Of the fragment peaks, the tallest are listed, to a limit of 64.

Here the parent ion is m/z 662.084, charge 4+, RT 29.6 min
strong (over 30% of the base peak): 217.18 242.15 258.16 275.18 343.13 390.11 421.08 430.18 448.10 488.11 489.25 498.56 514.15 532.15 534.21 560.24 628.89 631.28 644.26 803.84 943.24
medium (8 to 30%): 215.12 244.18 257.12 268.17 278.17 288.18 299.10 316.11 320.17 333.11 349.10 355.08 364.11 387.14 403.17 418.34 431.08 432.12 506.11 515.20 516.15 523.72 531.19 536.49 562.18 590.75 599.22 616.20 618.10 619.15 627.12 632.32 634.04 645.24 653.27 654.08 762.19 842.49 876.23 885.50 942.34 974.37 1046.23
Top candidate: AEGLHMQHVKPHGALYNMAAVDQK - firm, 99%
PTMs: none; Matched intensity: 27%; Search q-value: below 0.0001; Protein match: 5-oxoprolinase subunit A (pxpA, P42963); Residues: 101-124; Organism: Bacillus subtilis; Neutral mass: 2644.307 Da; Order not shown by the fragments: A1-G3, L4-M6, Q7-A14, Q23-K24
Annotation: {"y2-H2O": 257.12, "b3": 258.16, "y2": 275.18, "y6^2+": 316.11, "b6^2+": 320.17, "y3": 390.11, "y4": 489.25, "b14^3+": 498.56, "y5": 560.24, "b17^3+": 628.89, "y6": 631.28, "y6 isotope": 632.32, "b15^2+": 803.84, "b16^2+": 885.50}

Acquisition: Sample from Bacillus subtilis subsp. subtilis NCIB 3610 = ATCC 6051 = DSM 10. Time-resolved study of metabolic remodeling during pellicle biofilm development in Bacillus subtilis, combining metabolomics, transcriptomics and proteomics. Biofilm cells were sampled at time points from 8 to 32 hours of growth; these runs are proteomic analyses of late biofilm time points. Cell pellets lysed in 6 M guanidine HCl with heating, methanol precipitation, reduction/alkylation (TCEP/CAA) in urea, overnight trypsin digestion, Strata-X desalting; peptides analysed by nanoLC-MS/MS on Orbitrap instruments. The sample: strain: NCIB 3610; material: pellicle biofilm cells; time: 32 h. The digest was prepared with trypsin. Fragmented using HCD. Low-resolution MS/MS; allow 0.5 m/z on fragment masses.